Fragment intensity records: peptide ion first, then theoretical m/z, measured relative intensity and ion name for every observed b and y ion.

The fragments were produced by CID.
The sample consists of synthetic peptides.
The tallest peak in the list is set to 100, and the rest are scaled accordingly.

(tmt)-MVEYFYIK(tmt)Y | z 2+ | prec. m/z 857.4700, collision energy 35
361.211 | 19 b1
460.279 | 16 b2
539.339 | 27 y2
563.313 | 2 y6^2
589.322 | 40 b3
652.423 | 19 y3
677.368 | 2 y8^2
752.385 | 28 b4
766.933 | 100 b8^2
815.486 | 31 y4
899.453 | 26 b5
962.555 | 30 y5
1062.517 | 24 b6
1125.618 | 33 y6
1175.601 | 19 b7
1254.661 | 25 y7
1353.729 | 25 y8

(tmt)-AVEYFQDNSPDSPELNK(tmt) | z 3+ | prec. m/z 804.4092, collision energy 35
301.207 | 7 b1
376.276 | 30 y1
400.276 | 5 b2
415.253 | 5 y5^2
458.769 | 19 y6^2
490.319 | 67 y2
603.403 | 37 y3
665.346 | 12 y10^2
692.382 | 19 b4
722.859 | 7 y11^2
786.889 | 28 y12^2
829.498 | 100 y5
839.450 | 23 b5
860.423 | 7 y13^2
916.530 | 23 y6
941.955 | 2 y14^2
967.509 | 23 b6
1006.476 | 2 y15^2
1031.557 | 7 y7
1056.010 | 12 y16^2
1082.536 | 21 b7
1128.610 | 98 y8
1196.578 | 30 b8
1215.642 | 5 y9
1283.611 | 95 b9
1495.690 | 7 b11
1582.722 | 21 b12

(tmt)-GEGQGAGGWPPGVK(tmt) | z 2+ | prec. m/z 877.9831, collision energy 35
376.276 | 13 y1
416.234 | 6 b2
473.256 | 3 b3
475.344 | 2 y2
513.800 | 2 y8^2
532.366 | 11 y3
601.314 | 7 b4
629.418 | 17 y4
658.336 | 5 b5
726.471 | 100 y5
729.373 | 10 b6
786.394 | 7 b7
843.416 | 19 b8
912.550 | 5 y6
969.572 | 2 y7
1026.593 | 7 y8
1029.495 | 67 b9
1097.630 | 2 y9
1126.548 | 4 b10
1154.652 | 5 y10
1280.622 | 2 b12
1339.732 | 4 y12
1379.691 | 7 b13

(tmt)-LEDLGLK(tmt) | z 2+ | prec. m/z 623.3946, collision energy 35
343.254 | 18 b1
376.276 | 29 y1
472.297 | 42 b2
489.360 | 14 y2
546.381 | 25 y3
587.324 | 100 b3
659.465 | 91 y4
700.408 | 12 b4
757.429 | 16 b5
774.492 | 34 y5
870.513 | 16 b6
903.535 | 31 y6

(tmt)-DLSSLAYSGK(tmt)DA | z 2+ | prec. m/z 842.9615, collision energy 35
345.197 | 13 b1
458.281 | 7 b2
527.293 | 2 y8^2
545.313 | 8 b3
562.340 | 2 y3
614.325 | 5 y10^2
619.361 | 8 y4
632.345 | 11 b4
706.393 | 18 y5
740.924 | 14 b10^2
745.429 | 19 b5
798.438 | 100 b11^2
816.466 | 25 b6
869.457 | 20 y6
940.494 | 25 y7
979.530 | 10 b7
1053.578 | 8 y8
1066.562 | 4 b8
1123.583 | 1 b9
1140.610 | 11 y9
1227.642 | 12 y10
1340.726 | 8 y11

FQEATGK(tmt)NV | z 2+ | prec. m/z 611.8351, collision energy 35
232.129 | 10 y2
276.134 | 55 b2
374.232 | 3 y5^2
405.177 | 37 b3
474.272 | 25 y7^2
476.214 | 34 b4
496.274 | 71 b7^2
538.301 | 19 y8^2
553.296 | 74 b8^2
577.262 | 26 b5
589.387 | 67 y3
634.283 | 6 b6
646.409 | 81 y4
747.456 | 97 y5
818.493 | 66 y6
947.536 | 100 y7
991.541 | 31 b7

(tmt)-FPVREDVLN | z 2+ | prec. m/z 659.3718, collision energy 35
246.145 | 2 y2
345.213 | 10 y3
365.234 | 4 b4^2
373.196 | 5 y6^2
377.239 | 23 b1
429.755 | 4 b5^2
460.240 | 2 y4
471.256 | 17 y8^2
474.291 | 2 b2
487.269 | 100 b6^2
536.803 | 22 b7^2
573.360 | 9 b3
589.283 | 3 y5
593.345 | 98 b8^2
729.461 | 3 b4
745.384 | 1 y6
844.452 | 1 y7
941.505 | 30 y8
973.530 | 2 b6
1072.599 | 6 b7
1185.683 | 3 b8

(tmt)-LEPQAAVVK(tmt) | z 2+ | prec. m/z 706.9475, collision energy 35
343.254 | 20 b1
376.276 | 22 y1
471.303 | 4 y7^2
472.297 | 76 b2
475.344 | 22 y2
569.350 | 2 b3
574.413 | 13 y3
645.450 | 15 y4
697.408 | 8 b4
716.487 | 8 y5
768.445 | 10 b5
839.482 | 13 b6
844.545 | 2 y6
938.551 | 17 b7
941.598 | 100 y7
1037.619 | 15 b8
1070.641 | 15 y8